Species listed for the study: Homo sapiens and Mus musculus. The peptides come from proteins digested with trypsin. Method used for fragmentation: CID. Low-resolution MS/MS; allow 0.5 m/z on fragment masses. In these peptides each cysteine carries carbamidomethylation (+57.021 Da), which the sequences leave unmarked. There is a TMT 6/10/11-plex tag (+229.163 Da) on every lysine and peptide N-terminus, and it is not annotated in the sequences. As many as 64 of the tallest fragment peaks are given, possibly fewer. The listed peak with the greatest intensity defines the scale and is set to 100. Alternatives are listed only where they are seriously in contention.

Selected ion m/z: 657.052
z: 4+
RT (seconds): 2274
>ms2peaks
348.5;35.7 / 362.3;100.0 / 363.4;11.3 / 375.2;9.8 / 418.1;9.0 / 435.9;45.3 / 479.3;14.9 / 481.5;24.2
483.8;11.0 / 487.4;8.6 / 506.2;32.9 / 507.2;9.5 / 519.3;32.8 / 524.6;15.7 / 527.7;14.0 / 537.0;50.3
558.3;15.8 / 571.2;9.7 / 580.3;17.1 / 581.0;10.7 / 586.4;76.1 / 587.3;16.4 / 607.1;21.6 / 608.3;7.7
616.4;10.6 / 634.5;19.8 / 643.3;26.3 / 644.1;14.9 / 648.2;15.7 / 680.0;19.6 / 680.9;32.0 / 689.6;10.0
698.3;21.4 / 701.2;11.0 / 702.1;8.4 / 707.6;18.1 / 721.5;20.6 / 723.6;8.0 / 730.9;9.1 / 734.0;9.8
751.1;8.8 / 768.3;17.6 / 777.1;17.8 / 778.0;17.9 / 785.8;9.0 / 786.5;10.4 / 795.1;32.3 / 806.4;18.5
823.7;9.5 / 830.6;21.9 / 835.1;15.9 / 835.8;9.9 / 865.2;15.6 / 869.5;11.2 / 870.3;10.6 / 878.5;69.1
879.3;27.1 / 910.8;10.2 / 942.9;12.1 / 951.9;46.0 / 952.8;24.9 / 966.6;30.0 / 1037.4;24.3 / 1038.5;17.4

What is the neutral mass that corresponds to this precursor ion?
From (m/z − 1.00728) × 4 we get 2624.179 Da.

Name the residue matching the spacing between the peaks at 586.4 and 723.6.
Spacing 137.2 -> histidine (H), residue mass 137.1.

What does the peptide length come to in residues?
A total of 21 residues.

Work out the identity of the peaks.
y3 +LSR (375.2) | y4 +M (506.2) | y5 +H (643.3) | y6 +Y (806.4) | y7 +C (966.6) | y8 +A (1037.4) | y8++ (519.3) | y10++ +TE (634.5) | y11++ +Q (698.3) | y12++ +A (734.0) | y14++ +DS (835.1) | y15++ +S (878.5) | y16++ +F (951.9) | y17+++ +H (680.9) | b2 +GM (418.1) | b4 +PA (586.4) | b5 +H (723.6) | b5++ (362.3) | b6++ +F (435.9) | b7++ +S (479.3) | b8++ +D (537.0) | b11++ +SAQ (680.0) | b13++ +TE (795.1) | b14++ +A (830.6) | y4 M+1 (507.2) | b4 M+1 (587.3) | y8 M+1 (1038.5)

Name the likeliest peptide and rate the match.
GMPAHFSDSAQTEACYHMLSR
P(correct): 0.99

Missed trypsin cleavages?
Missed cleavages: none.